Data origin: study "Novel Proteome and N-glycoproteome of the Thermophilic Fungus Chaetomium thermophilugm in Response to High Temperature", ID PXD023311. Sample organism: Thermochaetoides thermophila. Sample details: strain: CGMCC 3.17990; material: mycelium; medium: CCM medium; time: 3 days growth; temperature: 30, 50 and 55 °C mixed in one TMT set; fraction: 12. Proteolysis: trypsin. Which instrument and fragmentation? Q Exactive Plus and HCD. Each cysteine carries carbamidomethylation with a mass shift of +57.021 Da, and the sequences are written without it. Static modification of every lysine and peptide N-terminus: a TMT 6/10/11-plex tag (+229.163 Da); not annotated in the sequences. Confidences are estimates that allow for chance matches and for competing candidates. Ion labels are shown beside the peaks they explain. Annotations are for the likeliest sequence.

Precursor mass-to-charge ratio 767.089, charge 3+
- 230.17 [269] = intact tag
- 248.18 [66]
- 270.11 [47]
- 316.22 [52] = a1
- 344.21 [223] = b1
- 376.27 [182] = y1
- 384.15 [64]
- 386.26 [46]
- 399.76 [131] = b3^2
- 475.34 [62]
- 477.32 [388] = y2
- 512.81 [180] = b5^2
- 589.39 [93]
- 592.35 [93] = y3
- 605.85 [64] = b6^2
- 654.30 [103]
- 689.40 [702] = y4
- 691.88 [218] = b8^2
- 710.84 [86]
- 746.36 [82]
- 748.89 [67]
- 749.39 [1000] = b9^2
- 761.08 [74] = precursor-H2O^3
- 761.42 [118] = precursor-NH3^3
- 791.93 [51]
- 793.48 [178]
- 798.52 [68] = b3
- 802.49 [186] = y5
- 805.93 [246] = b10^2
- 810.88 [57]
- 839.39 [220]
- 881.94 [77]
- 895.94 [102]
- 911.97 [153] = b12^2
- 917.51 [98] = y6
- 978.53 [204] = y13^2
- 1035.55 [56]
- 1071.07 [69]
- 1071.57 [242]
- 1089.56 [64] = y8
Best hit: NPKPEWGDDIPDTK, secure, 99%
Modifications: only the fixed ones | Chemical formula: C95[13C]12H166N21[15N]3O31 | Monoisotopic mass: 2298.2464 Da | Explained intensity: 73% | Cleavages seen: 10 of 13 | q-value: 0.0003 | Protein: asparagine synthase (glutamine-hydrolyzing) (CTHT_0063130, G0SEB2) | Position in protein: 503-516 | Taxon: Chaetomium thermophilum | Residues the ladder does not order: P2-K3, P4-E5, G7-D8